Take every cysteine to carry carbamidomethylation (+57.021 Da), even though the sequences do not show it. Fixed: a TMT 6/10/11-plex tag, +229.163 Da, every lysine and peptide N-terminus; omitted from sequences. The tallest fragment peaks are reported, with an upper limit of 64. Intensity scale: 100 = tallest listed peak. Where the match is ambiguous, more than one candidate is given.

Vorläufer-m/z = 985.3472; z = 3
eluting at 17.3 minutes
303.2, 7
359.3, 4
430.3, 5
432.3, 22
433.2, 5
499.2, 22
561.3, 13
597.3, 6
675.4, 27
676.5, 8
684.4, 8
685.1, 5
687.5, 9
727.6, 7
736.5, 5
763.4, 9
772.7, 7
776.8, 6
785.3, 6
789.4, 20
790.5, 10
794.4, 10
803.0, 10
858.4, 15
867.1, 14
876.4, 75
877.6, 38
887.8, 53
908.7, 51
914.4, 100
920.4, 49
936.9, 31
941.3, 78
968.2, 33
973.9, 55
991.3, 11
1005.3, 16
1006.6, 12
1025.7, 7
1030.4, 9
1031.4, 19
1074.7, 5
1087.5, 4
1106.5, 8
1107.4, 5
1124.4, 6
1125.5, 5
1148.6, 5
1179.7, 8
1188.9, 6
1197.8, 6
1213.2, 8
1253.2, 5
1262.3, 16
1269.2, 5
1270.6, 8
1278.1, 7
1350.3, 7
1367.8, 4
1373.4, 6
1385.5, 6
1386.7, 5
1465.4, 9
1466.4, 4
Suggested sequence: EAS[Phospho]PSNS[Phospho]CQDST[Phospho]DTESNNEEQR (very low, 25%) / EAS[Phospho]PSNSCQDS[Phospho]T[Phospho]DTESNNEEQR (very low, 20%) / EAS[Phospho]PS[Phospho]NSCQDST[Phospho]DTESNNEEQR (very low, 20%) / EAS[Phospho]PSNS[Phospho]CQDS[Phospho]TDTESNNEEQR (very low, 10%)
These differ only in where the modification sits.
Neutral mass: 2953.020 Da
Peak assignments (best match):
876.4,y7
675.4,y5
499.2,b3-H3PO4
432.3,y3
789.4,y6
1005.3,y8
1262.3,b19++
867.1,y14++ or b12++
561.3,y4
991.3,b15-H3PO4++
803.0,y13++
790.5,y6 isotope
1030.4,y16++
763.4,b5-H2O
1465.4,b10
1106.5,y9
1213.2,b19-H3PO4++
1179.7,y19++
676.5,y5 isotope
303.2,y2
776.8,b11++
1385.5,y11-NH3
1124.4,b8-H3PO4
597.3,b3
1107.4,y9 isotope
1386.7,y11-NH3 isotope
1148.6,b18-H3PO4++
430.3,b2
433.2,y3 isotope
736.5,y12-H2O++
1125.5,b8-H3PO4 isotope
359.3,b1
1466.4,b10 isotope
1087.5,y17++

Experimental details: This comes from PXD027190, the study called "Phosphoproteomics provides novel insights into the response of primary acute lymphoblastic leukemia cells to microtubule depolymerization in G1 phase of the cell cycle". The sample was taken from Homo sapiens. The sample: strain: ALL-5 primary acute lymphoblastic leukemia cells; material: cells (G1 phase, elutriated); health: acute lymphoblastic leukemia; medium: Iscove's Modified Dulbecco's Medium with supplements; extract: phosphopeptide enriched (TiO2 and Fe-NTA). Proteolysis: trypsin. The mass spectrometer was Orbitrap Fusion Lumos. Expect fragment mass errors of up to 0.5 m/z.